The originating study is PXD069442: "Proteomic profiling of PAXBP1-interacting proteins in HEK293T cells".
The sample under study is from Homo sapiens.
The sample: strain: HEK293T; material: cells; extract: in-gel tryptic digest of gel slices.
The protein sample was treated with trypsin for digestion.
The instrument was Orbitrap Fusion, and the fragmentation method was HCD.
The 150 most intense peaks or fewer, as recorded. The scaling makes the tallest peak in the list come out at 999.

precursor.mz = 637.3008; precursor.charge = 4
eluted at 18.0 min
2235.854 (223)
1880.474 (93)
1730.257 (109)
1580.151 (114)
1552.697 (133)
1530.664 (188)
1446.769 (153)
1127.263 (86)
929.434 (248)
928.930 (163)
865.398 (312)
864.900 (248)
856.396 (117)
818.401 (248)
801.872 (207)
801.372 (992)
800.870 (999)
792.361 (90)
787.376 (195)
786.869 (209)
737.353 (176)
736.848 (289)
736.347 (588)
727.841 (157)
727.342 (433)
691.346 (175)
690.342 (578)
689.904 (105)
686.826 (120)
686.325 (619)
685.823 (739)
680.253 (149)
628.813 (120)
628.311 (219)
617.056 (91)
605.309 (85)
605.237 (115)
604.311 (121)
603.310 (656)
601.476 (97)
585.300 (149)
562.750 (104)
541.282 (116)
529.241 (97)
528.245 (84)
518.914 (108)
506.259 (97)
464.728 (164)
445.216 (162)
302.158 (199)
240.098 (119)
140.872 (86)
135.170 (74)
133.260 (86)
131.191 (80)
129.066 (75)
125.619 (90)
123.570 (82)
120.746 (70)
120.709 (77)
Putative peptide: RSSNPPARSQSSDTEQQSPTSGGGK
Confidence: good
Elemental formula: C99H164N36O43; Precursor error: -0.5 ppm; Explained intensity: 73%; Bond coverage: 10 of 24; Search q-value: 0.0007; Protein: Eukaryotic translation initiation factor 4B (EIF4B, P23588); Species: Homo sapiens; Order not shown by the fragments: R1-N4, P5-Q10, T20-K25
Ion assignments: y6 (506.259), y7 (603.310), y7++ (302.158), y8 (690.342), y9 (818.401), b4 (445.216), b10++ (541.282), b12++ (628.311), b13++ (685.823), b14++ (736.347), b15++ (800.870), b16++ (864.900), b17++ (928.930), y7-H2O (585.300), y10-NH3 (929.434), y10-H2O++ (464.728), b14-H2O++ (727.342), b15-NH3++ (792.361), y7 M+1 (604.311), b12++ M+1 (628.813), b13++ M+1 (686.325), b13++ M+2 (686.826), y8 M+1 (691.346), b14-H2O++ M+1 (727.841), b14++ M+1 (736.848), b14++ M+2 (737.353), b15++ M+1 (801.372), b15++ M+2 (801.872), b16++ M+1 (865.398)